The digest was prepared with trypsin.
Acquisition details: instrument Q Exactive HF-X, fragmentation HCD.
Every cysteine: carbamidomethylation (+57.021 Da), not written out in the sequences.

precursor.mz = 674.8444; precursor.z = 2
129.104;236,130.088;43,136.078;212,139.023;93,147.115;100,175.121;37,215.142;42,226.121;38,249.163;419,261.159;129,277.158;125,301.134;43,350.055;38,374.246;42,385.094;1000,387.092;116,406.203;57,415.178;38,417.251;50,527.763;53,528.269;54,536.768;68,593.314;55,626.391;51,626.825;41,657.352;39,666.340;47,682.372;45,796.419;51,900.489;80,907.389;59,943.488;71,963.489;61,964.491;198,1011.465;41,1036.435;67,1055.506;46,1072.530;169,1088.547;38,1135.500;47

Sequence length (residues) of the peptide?
Number of residues: 11.

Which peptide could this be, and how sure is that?
YIEFNHQGVNK
Assignment confidence: very strong, 99%
Competing matches: -

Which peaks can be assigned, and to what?
y1-H2O 129.104, y1-NH3 130.088, imm(Y) 136.078, y1 147.115, a2 249.163, y2 261.159, b2 277.158, b3 406.203, y4 417.251, y9-H2O(2+) 527.763, y9-H2O(2+)+i 528.269, y9(2+) 536.768, y10(2+) 593.314, y6 682.372, y7 796.419, y8 943.488, y9-NH3 1055.506, y9 1072.530